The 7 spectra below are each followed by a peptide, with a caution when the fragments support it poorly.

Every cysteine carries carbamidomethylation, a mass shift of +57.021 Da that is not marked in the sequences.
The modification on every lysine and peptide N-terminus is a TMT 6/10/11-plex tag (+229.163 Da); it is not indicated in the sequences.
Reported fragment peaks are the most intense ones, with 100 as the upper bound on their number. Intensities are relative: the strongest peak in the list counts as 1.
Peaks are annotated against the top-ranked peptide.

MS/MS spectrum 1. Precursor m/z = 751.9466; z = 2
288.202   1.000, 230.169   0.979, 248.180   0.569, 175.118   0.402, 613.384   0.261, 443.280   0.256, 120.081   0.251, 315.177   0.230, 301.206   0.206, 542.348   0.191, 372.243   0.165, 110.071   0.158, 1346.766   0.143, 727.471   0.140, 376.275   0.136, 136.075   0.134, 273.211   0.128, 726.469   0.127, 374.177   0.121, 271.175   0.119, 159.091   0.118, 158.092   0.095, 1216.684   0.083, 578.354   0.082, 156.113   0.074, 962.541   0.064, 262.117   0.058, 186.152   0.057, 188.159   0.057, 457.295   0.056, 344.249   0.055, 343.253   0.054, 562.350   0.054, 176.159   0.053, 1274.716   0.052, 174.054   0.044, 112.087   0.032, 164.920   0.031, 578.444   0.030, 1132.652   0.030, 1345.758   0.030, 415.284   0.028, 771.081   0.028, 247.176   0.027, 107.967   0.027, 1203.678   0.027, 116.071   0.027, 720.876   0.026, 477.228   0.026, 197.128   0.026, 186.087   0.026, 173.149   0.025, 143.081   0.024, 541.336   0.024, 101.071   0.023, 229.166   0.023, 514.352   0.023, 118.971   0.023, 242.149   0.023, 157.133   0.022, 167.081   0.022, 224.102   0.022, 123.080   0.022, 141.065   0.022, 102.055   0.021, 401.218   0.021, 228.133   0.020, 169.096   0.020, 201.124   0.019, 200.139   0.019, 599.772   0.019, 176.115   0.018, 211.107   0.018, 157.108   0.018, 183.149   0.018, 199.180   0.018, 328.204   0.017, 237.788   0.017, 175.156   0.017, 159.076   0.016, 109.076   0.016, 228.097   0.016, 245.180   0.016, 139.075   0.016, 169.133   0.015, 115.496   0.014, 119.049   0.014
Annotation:
y1+ +R 175.118
y2+ +I 288.202
b1+ +A 301.206
b2+ +A 372.243
b3+ +A 443.280
b4+ +V 542.348
b5+ +A 613.384
b6+ +L 726.469
y1-H2O+ 157.108
y1-NH3+ 158.092
y2-NH3+ 271.175
a1+ 273.211
a2+ 344.249
a3+ 415.284
a4+ 514.352
int(AA) 143.081
int(NL-CO) 200.139
int(NL) 228.133
int(AAV) 242.149
int(FN) 262.117
imm R-NH3 112.087
imm F 120.081
cleaved tag 230.169
Proposed sequence: AAAVALFNLDIR
Confidence in the match: high

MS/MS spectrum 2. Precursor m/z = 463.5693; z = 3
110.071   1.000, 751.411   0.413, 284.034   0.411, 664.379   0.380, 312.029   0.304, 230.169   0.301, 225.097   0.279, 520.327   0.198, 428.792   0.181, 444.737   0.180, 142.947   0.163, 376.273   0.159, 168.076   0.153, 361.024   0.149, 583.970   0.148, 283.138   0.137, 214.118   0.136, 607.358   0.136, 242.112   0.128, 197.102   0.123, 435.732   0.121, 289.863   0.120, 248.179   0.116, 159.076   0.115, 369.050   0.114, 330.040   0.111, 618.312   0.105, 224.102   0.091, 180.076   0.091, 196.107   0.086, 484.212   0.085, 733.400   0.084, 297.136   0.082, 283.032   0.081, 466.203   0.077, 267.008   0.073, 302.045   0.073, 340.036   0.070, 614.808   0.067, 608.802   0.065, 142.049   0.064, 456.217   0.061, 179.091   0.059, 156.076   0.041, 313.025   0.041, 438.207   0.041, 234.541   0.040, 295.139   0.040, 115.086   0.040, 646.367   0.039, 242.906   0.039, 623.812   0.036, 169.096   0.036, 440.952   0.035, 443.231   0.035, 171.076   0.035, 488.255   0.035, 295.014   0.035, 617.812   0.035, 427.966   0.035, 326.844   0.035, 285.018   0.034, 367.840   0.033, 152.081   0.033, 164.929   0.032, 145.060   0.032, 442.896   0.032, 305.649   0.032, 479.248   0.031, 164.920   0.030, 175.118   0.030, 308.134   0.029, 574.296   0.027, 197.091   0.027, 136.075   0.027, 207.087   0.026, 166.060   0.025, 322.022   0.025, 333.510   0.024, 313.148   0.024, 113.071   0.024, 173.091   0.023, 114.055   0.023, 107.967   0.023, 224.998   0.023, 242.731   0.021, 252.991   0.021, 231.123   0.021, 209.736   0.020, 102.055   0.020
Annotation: no ion series assigned
Proposed sequence: unassigned

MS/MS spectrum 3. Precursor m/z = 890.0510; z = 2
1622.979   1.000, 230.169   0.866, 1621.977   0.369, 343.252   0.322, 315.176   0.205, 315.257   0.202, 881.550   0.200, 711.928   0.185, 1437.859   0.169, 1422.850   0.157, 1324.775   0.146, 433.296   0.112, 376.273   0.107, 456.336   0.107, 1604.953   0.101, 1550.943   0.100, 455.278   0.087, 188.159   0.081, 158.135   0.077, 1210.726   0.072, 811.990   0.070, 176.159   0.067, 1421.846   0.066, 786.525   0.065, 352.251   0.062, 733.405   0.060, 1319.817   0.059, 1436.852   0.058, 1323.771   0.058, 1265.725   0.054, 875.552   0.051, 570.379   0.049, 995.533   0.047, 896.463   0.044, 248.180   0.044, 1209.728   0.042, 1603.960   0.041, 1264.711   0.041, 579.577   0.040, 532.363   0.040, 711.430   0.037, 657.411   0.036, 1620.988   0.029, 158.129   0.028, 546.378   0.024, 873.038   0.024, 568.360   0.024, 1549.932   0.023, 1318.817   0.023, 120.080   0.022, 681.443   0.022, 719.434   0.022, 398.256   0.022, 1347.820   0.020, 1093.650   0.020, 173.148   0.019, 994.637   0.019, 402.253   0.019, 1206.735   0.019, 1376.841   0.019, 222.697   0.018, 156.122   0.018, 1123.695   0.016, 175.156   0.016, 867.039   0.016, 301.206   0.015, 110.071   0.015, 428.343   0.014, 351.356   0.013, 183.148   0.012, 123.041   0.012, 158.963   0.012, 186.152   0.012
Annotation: no ion series assigned
Proposed sequence: unassigned

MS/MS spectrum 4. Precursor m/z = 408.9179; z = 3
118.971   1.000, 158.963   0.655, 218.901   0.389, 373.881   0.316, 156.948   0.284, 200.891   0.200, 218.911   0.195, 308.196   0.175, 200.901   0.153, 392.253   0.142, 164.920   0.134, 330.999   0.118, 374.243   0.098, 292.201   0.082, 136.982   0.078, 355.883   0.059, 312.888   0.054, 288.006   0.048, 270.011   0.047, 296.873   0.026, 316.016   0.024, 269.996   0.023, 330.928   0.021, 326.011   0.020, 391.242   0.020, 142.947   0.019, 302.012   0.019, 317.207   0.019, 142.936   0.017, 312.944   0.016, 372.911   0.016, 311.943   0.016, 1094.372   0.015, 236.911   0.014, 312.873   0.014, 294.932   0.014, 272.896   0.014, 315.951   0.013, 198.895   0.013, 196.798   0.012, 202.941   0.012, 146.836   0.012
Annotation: no ion series assigned
Proposed sequence: unidentified

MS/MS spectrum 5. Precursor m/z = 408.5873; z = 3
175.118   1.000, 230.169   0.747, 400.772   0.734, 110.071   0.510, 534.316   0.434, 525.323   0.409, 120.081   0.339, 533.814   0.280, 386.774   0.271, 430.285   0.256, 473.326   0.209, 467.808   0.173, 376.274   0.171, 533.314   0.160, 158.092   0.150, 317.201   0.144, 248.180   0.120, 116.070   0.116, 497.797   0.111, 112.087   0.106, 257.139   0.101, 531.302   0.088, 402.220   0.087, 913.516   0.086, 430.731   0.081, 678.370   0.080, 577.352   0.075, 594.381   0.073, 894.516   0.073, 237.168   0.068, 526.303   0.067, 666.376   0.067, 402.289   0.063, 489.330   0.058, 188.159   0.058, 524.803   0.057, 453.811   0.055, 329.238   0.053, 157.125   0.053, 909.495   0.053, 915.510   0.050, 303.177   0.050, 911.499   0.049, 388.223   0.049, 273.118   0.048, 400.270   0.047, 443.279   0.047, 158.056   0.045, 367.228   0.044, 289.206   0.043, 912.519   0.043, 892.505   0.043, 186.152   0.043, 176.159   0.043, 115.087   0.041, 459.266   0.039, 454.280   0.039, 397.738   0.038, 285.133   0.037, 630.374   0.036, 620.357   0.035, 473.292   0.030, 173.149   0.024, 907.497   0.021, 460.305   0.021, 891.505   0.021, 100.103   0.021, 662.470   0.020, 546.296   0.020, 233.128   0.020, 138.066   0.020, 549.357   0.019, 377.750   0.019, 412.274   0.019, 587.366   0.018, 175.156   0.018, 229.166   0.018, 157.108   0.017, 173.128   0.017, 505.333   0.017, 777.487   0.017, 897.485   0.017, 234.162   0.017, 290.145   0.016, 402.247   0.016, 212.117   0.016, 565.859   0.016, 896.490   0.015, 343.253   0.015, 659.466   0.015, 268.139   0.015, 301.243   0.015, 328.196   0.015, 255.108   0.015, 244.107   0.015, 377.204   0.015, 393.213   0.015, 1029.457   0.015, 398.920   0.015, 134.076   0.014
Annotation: no ion series assigned
Proposed sequence: none found

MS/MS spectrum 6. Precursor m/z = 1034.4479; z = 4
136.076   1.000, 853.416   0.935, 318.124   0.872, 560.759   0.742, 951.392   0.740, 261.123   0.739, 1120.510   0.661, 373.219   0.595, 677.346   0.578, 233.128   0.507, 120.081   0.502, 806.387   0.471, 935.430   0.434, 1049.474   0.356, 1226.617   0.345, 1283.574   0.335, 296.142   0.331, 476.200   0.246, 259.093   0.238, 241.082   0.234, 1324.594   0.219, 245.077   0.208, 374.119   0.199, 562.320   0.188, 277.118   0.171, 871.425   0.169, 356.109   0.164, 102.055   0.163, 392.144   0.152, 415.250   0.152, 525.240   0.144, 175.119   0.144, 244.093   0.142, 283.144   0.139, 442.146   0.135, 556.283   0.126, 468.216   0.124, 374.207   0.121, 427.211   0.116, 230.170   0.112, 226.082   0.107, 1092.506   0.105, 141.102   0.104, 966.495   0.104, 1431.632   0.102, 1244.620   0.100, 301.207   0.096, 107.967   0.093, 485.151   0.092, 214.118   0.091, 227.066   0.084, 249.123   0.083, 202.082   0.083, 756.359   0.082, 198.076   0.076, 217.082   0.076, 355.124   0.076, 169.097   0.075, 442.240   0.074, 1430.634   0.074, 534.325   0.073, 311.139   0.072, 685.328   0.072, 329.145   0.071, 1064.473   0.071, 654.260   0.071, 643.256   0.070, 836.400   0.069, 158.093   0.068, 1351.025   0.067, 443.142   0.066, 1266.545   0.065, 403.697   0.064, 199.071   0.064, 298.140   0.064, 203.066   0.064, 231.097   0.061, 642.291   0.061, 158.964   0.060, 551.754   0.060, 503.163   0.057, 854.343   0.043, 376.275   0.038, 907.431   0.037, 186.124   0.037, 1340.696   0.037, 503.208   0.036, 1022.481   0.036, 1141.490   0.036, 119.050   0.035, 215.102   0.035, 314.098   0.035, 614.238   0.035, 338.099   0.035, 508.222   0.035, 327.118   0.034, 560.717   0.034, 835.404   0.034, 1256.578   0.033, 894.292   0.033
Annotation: no ion series assigned
Proposed sequence: not identified

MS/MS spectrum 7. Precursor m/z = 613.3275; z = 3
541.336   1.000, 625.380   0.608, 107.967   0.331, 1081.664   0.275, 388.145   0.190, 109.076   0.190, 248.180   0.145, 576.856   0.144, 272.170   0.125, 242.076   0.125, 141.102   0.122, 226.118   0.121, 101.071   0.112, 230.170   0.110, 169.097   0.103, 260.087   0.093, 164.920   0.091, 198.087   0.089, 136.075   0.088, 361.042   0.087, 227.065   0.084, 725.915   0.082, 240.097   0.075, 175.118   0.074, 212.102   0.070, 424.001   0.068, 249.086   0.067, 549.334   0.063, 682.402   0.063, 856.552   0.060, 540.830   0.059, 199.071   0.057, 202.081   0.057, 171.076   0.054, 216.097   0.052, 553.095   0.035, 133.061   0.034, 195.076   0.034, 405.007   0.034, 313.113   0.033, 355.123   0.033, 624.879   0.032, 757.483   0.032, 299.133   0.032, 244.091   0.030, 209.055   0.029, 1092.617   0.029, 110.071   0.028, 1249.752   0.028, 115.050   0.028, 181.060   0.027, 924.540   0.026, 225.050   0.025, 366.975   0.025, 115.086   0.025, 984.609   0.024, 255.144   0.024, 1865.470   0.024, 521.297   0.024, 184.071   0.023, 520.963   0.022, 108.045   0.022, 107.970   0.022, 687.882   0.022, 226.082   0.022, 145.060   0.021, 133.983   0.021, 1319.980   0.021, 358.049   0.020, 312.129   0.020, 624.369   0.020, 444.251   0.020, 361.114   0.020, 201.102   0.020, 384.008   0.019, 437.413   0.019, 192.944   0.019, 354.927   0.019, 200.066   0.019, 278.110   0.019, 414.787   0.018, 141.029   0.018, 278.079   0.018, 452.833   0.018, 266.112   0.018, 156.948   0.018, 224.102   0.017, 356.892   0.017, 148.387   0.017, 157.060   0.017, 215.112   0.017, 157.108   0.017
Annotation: no ion series assigned
Proposed sequence: unidentified

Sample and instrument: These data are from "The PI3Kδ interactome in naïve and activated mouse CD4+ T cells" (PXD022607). The sample was obtained from Mus musculus. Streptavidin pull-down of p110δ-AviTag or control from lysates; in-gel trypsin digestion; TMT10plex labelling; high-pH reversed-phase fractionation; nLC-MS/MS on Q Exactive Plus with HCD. The sample: material: CD4+ T cell blasts; extract: streptavidin affinity purification; mixed: p110δ-AviTag vs control pull-down, unstimulated vs TCR-stimulated. For digestion, trypsin was used. Acquired on Q Exactive Plus with HCD.